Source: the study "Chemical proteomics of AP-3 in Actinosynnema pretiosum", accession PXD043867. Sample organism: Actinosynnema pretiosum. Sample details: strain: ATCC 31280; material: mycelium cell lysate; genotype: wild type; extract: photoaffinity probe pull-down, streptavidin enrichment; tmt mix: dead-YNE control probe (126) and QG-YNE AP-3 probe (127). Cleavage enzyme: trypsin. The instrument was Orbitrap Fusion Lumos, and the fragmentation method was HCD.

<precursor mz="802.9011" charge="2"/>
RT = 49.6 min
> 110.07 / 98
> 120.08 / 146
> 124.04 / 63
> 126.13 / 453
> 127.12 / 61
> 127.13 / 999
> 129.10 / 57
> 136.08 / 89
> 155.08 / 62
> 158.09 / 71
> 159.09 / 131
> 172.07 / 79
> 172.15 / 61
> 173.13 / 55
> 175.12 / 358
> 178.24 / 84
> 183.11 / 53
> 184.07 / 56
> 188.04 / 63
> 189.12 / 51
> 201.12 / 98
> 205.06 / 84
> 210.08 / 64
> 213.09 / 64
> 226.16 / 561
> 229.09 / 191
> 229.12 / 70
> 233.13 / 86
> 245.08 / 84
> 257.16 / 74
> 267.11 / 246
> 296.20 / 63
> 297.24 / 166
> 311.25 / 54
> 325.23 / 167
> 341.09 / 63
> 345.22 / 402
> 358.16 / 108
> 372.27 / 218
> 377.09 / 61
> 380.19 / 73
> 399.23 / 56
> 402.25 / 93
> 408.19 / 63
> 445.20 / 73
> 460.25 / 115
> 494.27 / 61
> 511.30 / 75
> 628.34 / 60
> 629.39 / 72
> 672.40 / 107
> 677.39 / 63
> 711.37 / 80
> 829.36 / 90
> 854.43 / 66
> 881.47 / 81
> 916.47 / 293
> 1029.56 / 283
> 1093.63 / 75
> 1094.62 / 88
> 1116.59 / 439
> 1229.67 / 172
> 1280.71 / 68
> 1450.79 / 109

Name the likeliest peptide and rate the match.
GNGM(ox)LSIDELVDAVR [high, 99%]

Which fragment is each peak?
mz,ion
1116.59,y10
345.22,y3
175.12,y1
916.47,y8
1029.56,y9
229.09,b3
1229.67,y11
460.25,y4
358.16,internal-IDE
672.40,y6
172.07,b2
257.16,y2-NH3
158.09,y1-NH3

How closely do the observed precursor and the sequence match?
Error 0.0 ppm vs. calculated m/z 802.9011.